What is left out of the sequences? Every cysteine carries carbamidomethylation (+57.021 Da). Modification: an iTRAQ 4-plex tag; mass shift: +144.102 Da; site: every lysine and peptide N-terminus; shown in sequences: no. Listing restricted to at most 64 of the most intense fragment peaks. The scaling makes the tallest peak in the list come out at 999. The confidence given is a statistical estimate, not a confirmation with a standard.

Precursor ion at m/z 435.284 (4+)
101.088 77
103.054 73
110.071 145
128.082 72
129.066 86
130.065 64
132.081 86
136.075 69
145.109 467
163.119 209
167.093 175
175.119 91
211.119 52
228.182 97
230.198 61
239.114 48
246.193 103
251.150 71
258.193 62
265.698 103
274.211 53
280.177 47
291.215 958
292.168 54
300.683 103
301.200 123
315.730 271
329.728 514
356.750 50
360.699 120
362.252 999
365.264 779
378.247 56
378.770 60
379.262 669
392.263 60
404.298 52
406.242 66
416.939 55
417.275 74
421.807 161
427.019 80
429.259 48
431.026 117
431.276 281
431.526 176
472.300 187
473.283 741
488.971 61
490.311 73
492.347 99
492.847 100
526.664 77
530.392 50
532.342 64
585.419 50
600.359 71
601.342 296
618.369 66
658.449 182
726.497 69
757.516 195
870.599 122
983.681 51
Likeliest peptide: LKQVLLHQQAK
ID confidence: firm
Modifications: only the fixed ones | Formula: C71[13C]9H140N21[15N]3O18 | Theoretical neutral mass: 1737.0990 Da | Cleavages seen: 10 of 10 | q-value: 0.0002 | Neutral mass: 1737.107 Da
Peak annotations:
291.22  y1
362.25  y2
490.31  y3
618.37  y4
258.19  b1
530.39  b2
265.70  b2 2+
658.45  b3
329.73  b3 2+
757.52  b4
379.26  b4 2+
870.60  b5
983.68  b6
492.35  b6 2+
416.94  b8 3+
472.30  y3-H2O
473.28  y3-NH3
600.36  y4-H2O
601.34  y4-NH3
230.20  a1
431.03  precursor-NH3 4+
251.15  int(LH)
110.07  immonium H
145.11  cleaved tag
417.28  b8 3+ isotope
492.85  b6 2+ isotope

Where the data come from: The biological source of the sample is Homo sapiens. Sample details: material: brain vessel tissue; groups in itraq mix: control and three intracranial aneurysm subgroups (pooled). Enzyme used for proteolysis: trypsin. Spectra from LTQ Orbitrap, fragmentation method HCD.